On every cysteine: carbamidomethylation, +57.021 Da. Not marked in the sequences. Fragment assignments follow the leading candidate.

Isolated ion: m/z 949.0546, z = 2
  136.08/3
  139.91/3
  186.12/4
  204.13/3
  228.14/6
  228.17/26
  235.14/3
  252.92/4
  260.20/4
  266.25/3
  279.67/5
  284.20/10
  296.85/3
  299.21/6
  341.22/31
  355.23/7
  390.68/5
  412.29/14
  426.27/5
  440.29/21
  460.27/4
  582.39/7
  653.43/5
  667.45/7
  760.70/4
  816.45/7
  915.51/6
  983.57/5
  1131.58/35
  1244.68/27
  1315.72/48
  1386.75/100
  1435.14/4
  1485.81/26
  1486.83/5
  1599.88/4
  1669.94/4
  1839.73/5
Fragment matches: 260.20 -> y2 +LK | 460.27 -> y4 +EA | 816.45 -> y7 +NIE | 915.51 -> y8 +V | 1131.58 -> y10 +SE | 1244.68 -> y11 +L | 1315.72 -> y12 +A | 1386.75 -> y13 +A | 1485.81 -> y14 +V | 1669.94 -> y16 +AL | 228.17 -> b2 +VK | 299.21 -> b3 +A | 412.29 -> b4 +L | 582.39 -> b6 +VA | 653.43 -> b7 +A | 228.14 -> NI internal | 284.20 -> ALV internal | 355.23 -> ALVA internal
Call: VKALVAALSEVNIEEALK [0.99]
PTMs: none; Formula: C85H149N21O27; Calculated monoisotopic mass: 1896.0932 Da; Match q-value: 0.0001; From protein: Large ribosomal subunit protein P1 (rpl12p, A0A060HQZ0); Taxon: Nitrososphaera viennensis; Neutral mass: 1896.095 Da; Order not shown by the fragments: V1-K2, S9-E10, N12-E14, E15-A16, L17-K18

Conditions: Sample organism: Nitrososphaera viennensis EN76. The sample: strain: EN76; material: cells; treatment: copper limitation (TETA chelator); time: 13 days; extract: TRIzol protein extract. enzyme=trypsin. Tandem mass spectra were obtained on Q Exactive Plus. The software merged each recognised isotope cluster into one peak at charge 1.